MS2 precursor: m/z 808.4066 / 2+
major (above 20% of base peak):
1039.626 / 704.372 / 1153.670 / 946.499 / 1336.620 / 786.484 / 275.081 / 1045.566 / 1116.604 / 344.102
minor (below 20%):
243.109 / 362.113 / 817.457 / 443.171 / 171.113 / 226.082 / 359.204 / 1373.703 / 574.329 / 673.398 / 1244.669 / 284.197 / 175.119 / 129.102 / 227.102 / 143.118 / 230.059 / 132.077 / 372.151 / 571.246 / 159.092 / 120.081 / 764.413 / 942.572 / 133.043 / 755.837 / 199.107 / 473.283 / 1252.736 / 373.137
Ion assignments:
175.119  y1
359.204  y3
704.372  y6
817.457  y7
946.499  y8
1045.566  y9
1116.604  y10
1244.669  y11
1373.703  y12
243.109  b2
372.151  b3
571.246  b5
226.082  b2-NH3
120.081  immonium F
Interpretation: NQEQAVEIPFTPSR, confident
Error: -1.0 ppm; Share of listed intensity explained: 39%; Cleavages seen: 9 of 13; Organism: Nematostella vectensis; Observed mass: 1614.799 Da

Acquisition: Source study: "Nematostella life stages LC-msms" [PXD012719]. Organism: Nematostella vectensis. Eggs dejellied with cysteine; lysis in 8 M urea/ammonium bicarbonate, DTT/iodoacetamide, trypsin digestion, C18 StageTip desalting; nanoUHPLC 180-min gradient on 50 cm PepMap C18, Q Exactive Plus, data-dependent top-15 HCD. Enzymatic digestion was performed using trypsin. Multiply charged fragments may be listed at their singly charged m/z, since the data were charge-deconvoluted.